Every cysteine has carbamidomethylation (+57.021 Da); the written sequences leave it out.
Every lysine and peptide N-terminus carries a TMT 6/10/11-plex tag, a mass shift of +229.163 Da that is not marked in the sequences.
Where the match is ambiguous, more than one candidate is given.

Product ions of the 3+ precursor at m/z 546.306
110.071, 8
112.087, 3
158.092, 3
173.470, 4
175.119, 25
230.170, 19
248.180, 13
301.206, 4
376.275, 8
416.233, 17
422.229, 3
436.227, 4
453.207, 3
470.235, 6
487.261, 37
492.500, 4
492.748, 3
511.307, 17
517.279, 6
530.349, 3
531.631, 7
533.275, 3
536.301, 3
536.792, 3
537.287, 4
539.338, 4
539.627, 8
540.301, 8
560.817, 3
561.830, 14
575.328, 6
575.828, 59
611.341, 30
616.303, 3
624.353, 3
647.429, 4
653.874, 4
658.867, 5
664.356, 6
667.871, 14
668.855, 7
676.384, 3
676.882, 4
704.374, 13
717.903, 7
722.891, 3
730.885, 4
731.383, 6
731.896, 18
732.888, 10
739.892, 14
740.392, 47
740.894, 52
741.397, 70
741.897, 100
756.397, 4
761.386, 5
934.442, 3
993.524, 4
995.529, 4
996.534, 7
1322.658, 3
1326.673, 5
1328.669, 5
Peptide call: ADTFKEPSQR
Est. probability: 0.99
Calculated monoisotopic mass: 1635.8986 Da
Explained intensity: 37%
Bond coverage: 8 of 9
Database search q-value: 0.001
Precursor neutral mass: 1635.896 Da
Termini: one end was not made by the enzyme
Stretches of unproven order: F4-K5
Annotation: 175.119 y1, 487.261 y4, 616.303 y5, 560.817 y7^2, 611.341 y8^2, 668.855 y9^2, 301.206 b1, 416.233 b2, 517.279 b3, 511.307 b5^2, 575.828 b6^2, 624.353 b7^2, 667.871 b8^2, 731.896 b9^2, 158.092 y1-NH3, 470.235 y4-NH3, 658.867 b8-H2O^2, 722.891 b9-H2O^2, 540.301 prec-H2O^3, 112.087 immonium R-NH3, 230.170 tag ion

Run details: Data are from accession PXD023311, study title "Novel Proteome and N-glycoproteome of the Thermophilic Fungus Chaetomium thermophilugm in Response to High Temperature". The sample was obtained from Thermochaetoides thermophila. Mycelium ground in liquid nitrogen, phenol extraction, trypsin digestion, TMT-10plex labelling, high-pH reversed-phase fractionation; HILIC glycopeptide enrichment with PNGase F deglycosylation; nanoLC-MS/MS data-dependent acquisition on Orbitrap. Sample details: strain: CGMCC 3.17990; material: mycelium; medium: CCM medium; time: 3 days growth; temperature: 30, 50 and 55 °C mixed in one TMT set; fraction: 3. The peptides come from proteins digested with trypsin. Mass spectrometer: Q Exactive Plus. Fragmentation method: HCD.